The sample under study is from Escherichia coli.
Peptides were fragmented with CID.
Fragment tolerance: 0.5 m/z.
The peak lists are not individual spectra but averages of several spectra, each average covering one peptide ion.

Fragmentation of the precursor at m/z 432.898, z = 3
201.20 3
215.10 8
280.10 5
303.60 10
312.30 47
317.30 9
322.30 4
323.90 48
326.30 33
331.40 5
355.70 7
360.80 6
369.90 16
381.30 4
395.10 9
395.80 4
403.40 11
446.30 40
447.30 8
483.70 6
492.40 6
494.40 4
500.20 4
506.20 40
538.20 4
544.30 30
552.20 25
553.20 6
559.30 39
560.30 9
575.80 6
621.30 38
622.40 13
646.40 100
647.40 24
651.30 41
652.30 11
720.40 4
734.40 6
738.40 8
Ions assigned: {"446.30": "y4+", "559.30": "y5+", "646.40": "y6+", "323.90": "y6++", "552.20": "b5+", "651.30": "b6+", "326.30": "b6++", "738.40": "b7+", "369.90": "b7++", "483.70": "b9++", "575.80": "b11++", "317.30": "b6-H2O++", "720.40": "b7-H2O+", "360.80": "b7-H2O++", "447.30": "y4+ M+1", "553.20": "b5+ M+1", "560.30": "y5+ M+1", "647.40": "y6+ M+1", "652.30": "b6+ M+1"}
Best match: LHGEDVSLDALK
Match probability: 99%
Modifications: none; Calculated monoisotopic mass: 1295.6721 Da; Bond coverage: 6 of 11; Protein: Glutamate racemase (murI, P22634); Taxon: Escherichia coli